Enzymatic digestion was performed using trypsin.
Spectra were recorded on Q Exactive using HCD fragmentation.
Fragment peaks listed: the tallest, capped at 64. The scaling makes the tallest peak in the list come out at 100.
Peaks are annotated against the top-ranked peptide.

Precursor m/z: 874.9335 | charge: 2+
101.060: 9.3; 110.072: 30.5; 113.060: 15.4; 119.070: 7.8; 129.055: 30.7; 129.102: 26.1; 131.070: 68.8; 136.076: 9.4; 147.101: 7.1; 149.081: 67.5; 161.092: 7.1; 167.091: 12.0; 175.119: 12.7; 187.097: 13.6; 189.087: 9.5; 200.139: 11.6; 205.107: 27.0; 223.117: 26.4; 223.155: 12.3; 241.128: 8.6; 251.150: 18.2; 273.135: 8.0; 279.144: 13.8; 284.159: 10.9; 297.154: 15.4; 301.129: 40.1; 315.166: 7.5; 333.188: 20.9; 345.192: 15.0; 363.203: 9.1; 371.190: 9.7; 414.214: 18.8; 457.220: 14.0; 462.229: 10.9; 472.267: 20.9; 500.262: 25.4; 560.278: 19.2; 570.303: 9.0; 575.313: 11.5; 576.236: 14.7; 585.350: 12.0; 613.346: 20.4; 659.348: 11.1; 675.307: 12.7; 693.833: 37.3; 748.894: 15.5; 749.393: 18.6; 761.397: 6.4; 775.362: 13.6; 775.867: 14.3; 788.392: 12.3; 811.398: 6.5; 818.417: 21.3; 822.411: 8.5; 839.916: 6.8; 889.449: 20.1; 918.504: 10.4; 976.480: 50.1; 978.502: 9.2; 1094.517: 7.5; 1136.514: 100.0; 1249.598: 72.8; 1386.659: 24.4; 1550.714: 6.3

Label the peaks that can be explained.
ion	m/z
y1	175.12
y3	333.19
y4	462.23
y5	575.31
y6	761.40
y7	818.42
y8	889.45
y9	976.48
y10	1136.51
y11	1249.60
y12	1386.66
y12^2	693.83
y13^2	775.36
b2	200.14
b3	363.20
b4	500.26
b5	613.35
b3-H2O	345.19
b8-H2O^2	457.22
a4	472.27
a5	585.35
HL-CO internal	223.16
HL internal	251.15
YH-CO internal	273.14
YH internal	301.13
YHL internal	414.21
imm H	110.07
imm Y	136.08
y13^2 isotope	775.87

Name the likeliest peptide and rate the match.
AKYHLC(+57.02)SAGWLETGR, probability 99%

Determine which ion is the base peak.
m/z 1136.514: y10, the last 10 residues (CSAGWLETGR), charge 1+.